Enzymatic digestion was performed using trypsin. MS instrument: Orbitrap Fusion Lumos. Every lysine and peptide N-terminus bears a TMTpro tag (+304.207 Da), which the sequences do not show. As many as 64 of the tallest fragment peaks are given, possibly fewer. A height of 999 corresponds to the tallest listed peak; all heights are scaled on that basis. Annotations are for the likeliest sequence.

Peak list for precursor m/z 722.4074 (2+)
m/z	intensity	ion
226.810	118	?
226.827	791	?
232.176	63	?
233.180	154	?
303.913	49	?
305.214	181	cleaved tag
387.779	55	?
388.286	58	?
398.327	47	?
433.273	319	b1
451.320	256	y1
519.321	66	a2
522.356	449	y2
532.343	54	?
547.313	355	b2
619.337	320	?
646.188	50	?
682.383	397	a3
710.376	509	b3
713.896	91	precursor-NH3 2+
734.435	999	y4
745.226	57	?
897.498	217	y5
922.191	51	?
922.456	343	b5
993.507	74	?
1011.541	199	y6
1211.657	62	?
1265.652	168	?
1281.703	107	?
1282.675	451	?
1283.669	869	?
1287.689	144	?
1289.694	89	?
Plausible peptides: {"QNYPDAK": "very high"}
Mods: only the fixed ones
Elemental formula: C52[13C]14H104N12[15N]4O19
Theoretical neutral mass: 1442.8015 Da
Error: -0.8 ppm
Matched intensity: 53%
Bonds covered: 5 of 6
Neutral mass: 1442.800 Da